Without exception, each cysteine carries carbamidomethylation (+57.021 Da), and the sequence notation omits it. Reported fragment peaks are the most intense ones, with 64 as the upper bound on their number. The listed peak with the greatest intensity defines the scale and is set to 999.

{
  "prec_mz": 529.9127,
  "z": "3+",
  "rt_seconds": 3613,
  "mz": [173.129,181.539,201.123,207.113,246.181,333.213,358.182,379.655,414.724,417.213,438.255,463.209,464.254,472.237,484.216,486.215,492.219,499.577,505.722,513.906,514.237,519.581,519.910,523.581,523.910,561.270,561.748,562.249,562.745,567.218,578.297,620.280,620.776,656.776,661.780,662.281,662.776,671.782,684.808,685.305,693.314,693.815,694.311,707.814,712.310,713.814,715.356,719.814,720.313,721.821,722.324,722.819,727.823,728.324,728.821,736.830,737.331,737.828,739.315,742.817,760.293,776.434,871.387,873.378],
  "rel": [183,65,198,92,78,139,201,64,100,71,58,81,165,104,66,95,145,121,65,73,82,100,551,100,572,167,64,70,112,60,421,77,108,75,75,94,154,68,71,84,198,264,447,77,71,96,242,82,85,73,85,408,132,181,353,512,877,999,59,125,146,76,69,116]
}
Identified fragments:
y(2) +VK: 246.181
y(3) +S: 333.213
y(4) +M: 464.254
y(5) +N: 578.297
y(6) +H: 715.356
y(6)(2+): 358.182
y(7)(2+) +I: 414.724
y(8)(2+) +D(+23.96): 484.216
y(10)(2+) +CL: 620.776
y(11)(2+) +F: 694.311
y(11)(3+): 463.209
y(12)(2+) +S: 737.828
y(12)(3+): 492.219
b(2) +IS: 201.123
b(6): 760.293
b(7) +I: 873.378
b(8)(2+) +H: 505.722
b(9)(2+) +N: 562.745
b(11)(2+) +MS: 671.782
y(5)-17: 561.270
y(11)-18(2+): 685.305
y(12)-18(2+): 728.821
b(11)-18(2+): 662.776
b(12)-18(2+): 712.310
a(2): 173.129
parent-18(3+): 523.910
Potential peptides:
1. ISFCLDIHNMSVK with an aluminium ion in place of three protons (+23.958 Da); the site is not settled | 0.90
Protein match: 26S proteasome non-ATPase regulatory subunit 3 (PSMD3, O43242)
Protein positions: 480-492
Organism: Homo sapiens
Measured neutral mass: 1586.716 Da

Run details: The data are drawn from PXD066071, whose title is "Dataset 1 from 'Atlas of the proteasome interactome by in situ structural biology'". Sample source (organism): Homo sapiens. Sample conditions: treatment: in situ SDA crosslinking with UV; fraction: SEC fraction 9. Enzymatic digestion was performed using trypsin. Acquisition was done on Orbitrap Eclipse.